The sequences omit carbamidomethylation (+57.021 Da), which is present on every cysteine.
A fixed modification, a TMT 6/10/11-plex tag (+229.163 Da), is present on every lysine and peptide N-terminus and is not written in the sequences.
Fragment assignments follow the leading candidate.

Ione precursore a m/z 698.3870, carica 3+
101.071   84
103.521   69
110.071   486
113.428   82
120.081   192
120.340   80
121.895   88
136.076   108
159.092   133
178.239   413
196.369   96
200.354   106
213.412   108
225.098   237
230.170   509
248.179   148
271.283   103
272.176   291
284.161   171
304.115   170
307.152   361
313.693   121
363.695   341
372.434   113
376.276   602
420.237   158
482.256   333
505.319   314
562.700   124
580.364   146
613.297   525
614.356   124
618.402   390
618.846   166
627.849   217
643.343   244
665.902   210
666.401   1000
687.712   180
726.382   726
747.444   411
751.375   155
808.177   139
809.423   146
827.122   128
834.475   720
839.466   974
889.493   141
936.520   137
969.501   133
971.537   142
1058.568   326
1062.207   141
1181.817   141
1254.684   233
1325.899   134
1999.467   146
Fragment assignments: 839.466 -> b5, 726.382 -> b4, 834.475 -> y5, 376.276 -> y1, 613.297 -> b3, 230.170 -> tag ion, 110.071 -> imm. H, 747.444 -> y4, 618.402 -> y3, 307.152 -> b3(2+), 363.695 -> b4(2+), 482.256 -> b2, 1058.568 -> y7, 505.319 -> y2, 225.098 -> internal-SH, 1254.684 -> y9, 627.849 -> y9(2+), 284.161 -> internal-PVS, 618.846 -> y9-H2O(2+), 420.237 -> b5(2+), 971.537 -> y6, 936.520 -> b6
Peptide: DHMLIPVSHSELEK
Estimated confidence: near certain
Modifications: only the fixed ones
Precursor error: -0.0 ppm
Bonds covered: 12 of 13
Precursor neutral mass: 2092.139 Da

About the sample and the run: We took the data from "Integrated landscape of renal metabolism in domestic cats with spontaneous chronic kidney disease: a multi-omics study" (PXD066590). This one is from Felis catus. Conditions of this sample: material: kidney medulla. Enzyme used for proteolysis: trypsin. Data acquired on Orbitrap Fusion Lumos.